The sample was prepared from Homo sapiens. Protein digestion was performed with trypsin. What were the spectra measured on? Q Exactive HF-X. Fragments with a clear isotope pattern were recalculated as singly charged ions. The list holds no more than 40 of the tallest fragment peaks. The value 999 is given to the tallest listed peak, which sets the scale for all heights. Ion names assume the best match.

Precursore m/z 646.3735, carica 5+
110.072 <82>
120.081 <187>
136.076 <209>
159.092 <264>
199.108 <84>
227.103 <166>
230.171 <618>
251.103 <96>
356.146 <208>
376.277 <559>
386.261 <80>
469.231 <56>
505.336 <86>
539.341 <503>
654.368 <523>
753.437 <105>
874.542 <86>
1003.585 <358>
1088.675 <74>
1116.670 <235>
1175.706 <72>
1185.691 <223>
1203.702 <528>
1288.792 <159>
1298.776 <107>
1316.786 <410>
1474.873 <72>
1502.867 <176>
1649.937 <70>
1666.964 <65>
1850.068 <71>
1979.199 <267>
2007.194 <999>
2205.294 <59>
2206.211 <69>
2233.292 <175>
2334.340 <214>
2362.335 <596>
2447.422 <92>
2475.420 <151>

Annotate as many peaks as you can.
Imm-F 120.081 | Imm-Y 136.076 | Imm-W 159.092 | internal PE-CO 199.108 | internal PE 227.103 | cleaved tag 230.171 | internal PEE 356.146 | y1 376.277 | internal PEEL 469.231 | internal FK[TMT6plex] 505.336 | y2 539.341 | y3 654.368 | y4 753.437 | b4 874.542 | b5 1003.585 | a6 1088.675 | b6 1116.670 | a7 1175.706 | b7-H2O 1185.691 | b7 1203.702 | a8 1288.792 | b8-H2O 1298.776 | b8 1316.786 | a9 1474.873 | b9 1502.867 | b10 1649.937 | a11 1979.199 | b11 2007.194 | a13 2205.294 | b13 2233.292 | a14 2334.340 | b14 2362.335 | a15 2447.422 | b15 2475.420

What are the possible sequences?
[TMT6plex]-SAEK[TMT6plex]EISLWFK[TMT6plex]PEELVDYK[TMT6plex] (high, 99%)

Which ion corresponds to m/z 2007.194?
Peak m/z 2007.194 -> b11: the first 11 residues (SAEKEISLWFK), charge 1+.

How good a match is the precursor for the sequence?
m/z calculated: 646.3733. Resulting error: +0.3 ppm.